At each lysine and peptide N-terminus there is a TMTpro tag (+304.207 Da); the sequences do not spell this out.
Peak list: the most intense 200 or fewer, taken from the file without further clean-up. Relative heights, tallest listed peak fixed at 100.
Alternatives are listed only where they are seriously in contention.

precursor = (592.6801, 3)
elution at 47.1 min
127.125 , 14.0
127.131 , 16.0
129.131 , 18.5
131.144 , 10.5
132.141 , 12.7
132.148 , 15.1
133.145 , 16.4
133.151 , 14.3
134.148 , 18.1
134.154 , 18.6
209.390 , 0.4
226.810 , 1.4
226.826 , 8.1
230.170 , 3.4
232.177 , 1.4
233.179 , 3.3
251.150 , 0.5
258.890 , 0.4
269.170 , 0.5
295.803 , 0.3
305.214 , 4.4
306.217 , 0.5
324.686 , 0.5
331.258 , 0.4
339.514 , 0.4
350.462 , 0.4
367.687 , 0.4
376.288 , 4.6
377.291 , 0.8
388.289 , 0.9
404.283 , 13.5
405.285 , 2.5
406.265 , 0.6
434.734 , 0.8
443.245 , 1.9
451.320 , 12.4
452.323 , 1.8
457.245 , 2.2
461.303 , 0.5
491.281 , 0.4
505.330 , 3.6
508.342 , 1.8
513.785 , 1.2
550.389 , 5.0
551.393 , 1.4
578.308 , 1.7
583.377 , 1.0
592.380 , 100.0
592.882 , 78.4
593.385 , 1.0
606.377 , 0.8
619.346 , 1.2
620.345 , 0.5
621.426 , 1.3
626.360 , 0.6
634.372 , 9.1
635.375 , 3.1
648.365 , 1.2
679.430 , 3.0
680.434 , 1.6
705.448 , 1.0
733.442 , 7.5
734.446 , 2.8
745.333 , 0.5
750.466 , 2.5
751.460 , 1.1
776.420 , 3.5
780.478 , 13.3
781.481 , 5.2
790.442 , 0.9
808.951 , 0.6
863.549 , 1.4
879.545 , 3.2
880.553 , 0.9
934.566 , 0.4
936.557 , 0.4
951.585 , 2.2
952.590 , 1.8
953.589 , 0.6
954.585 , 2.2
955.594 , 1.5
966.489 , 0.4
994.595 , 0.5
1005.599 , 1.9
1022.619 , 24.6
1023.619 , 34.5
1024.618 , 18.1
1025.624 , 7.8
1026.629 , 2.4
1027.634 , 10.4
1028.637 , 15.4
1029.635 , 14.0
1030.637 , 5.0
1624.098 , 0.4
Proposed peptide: TNQQHLELGK
Est. probability: 99%
Runners-up: none close
Calculated mass: 1775.0187 Da | Precursor mass error: -0.1 ppm | Matched intensity: 32% | Protein match: 4,5-DOPA dioxygenase extradiol (B9G79_13580, A0A1Z3NAQ5) | Species: Bdellovibrio bacteriovorus | Measured neutral mass: 1775.018 Da
Annotation: tag reporter (127.13), tag reporter (127.13), tag reporter (129.13), tag reporter (131.14), tag reporter (132.14), tag reporter (132.15), tag reporter (133.15), tag reporter (133.15), tag reporter (134.15), tag reporter (134.15), cleaved tag (305.21), cleaved tag isotope (306.22), b1 (406.27), y1 (451.32), y1 isotope (452.32), b5++ (457.25), y2 (508.34), b6++ (513.79), b7++ (578.31), y3 (621.43), b3 (648.37), y4-NH3 (733.44), y4-NH3 isotope (734.45), y4 (750.47), b4 (776.42), y5 (863.55)

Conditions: The sample was sourced from Bdellovibrio bacteriovorus HD100. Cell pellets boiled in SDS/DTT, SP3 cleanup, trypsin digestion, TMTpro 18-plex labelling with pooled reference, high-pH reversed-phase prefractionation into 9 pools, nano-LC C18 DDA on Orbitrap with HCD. Digested with trypsin. MS instrument: Orbitrap Fusion Lumos.